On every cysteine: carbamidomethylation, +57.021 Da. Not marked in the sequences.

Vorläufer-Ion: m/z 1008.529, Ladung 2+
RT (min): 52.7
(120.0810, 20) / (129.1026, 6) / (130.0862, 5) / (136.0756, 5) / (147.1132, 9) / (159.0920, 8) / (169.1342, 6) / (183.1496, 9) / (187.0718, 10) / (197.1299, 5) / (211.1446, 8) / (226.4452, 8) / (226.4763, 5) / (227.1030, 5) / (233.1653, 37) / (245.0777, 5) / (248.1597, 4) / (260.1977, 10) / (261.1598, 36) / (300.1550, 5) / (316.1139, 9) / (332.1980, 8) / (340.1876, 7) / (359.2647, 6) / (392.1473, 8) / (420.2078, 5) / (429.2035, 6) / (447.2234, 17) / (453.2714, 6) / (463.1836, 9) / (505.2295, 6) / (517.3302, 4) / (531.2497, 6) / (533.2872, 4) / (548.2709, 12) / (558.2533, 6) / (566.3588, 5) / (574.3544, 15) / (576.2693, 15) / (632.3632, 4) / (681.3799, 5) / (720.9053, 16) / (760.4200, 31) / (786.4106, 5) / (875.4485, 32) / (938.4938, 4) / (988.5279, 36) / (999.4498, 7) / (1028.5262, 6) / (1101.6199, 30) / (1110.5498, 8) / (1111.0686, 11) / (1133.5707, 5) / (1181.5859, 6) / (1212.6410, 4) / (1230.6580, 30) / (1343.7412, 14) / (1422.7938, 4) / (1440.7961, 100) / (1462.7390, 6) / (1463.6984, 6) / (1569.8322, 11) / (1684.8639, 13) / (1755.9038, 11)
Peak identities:
147.1132,y1
260.1977,y2
359.2647,y3
517.3302,y5
574.3544,y6
760.4200,y8
875.4485,y9
988.5279,y10
1101.6199,y11
1230.6580,y12
1343.7412,y13
1440.7961,y14
720.9053,y14^2+
1569.8322,y15
1684.8639,y16
1755.9038,y17
261.1598,b2
332.1980,b3
447.2234,b4
576.2693,b5
786.4106,b7
1028.5262,b9
129.1026,y1-18
130.0862,y1-17
1212.6410,y12-18
1422.7938,y14-18
558.2533,b5-18
233.1653,a2
548.2709,a5
183.1496,int PI-28
187.0718,int AD
211.1446,int PI
227.1030,int EP
245.0777,int DE
300.1550,int LAD
316.1139,int ADE
340.1876,int EPI
453.2714,int PIEL
566.3588,int PIELL
681.3799,int PIELLD
120.0810,Imm-F
Interpretation: FLADEPIELLDGEGSAVIK (secure, 99%)
Mods: none | Formula: C91H146N20O31 | Theoretical neutral mass: 2015.0463 Da | Cleavages seen: 15 of 18 | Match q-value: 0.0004 | Precursor neutral mass: 2015.043 Da

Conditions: The sample: organism: Mycobacterium smegmatis; material: cell lysate immunoprecipitate; treatment: anti-FLAG pull-down; time: 12 h growth. Digestion protease: trypsin. Fragmentation was carried out by HCD, with orbitrap as the instrument.